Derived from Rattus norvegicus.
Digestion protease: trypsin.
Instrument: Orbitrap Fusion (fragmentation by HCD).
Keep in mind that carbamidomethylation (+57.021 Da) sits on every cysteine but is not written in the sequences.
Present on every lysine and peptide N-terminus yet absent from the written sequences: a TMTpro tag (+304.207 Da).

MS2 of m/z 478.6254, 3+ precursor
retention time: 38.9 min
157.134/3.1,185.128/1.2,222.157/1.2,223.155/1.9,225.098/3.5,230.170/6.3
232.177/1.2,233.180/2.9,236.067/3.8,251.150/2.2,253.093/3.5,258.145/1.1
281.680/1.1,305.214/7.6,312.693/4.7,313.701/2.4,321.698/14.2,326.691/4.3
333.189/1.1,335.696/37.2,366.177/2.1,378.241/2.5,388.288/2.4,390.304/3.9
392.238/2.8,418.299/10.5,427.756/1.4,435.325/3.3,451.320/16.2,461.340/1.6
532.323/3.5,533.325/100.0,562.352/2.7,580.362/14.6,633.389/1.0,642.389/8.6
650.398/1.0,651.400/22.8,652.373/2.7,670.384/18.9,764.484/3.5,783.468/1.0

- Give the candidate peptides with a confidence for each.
  * LDHLAEK [confident]

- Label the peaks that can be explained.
  157.134 (internal-LA-CO); 185.128 (internal-LA); 223.155 (internal-HL-CO); 225.098 (internal-DH-CO); 251.150 (internal-HL); 253.093 (internal-DH); 281.680 (y2-H2O++); 305.214 (whole tag); 326.691 (b3-H2O++); 335.696 (b3++); 366.177 (internal-DHL); 390.304 (a1); 392.238 (b4++); 418.299 (b1); 427.756 (b5++); 451.320 (y1); 533.325 (b2); 562.352 (y2-H2O); 580.362 (y2); 633.389 (y3-H2O); 642.389 (a3); 651.400 (y3); 652.373 (b3-H2O); 670.384 (b3); 764.484 (y4); 783.468 (b4)

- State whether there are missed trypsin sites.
  Missed cleavages: none.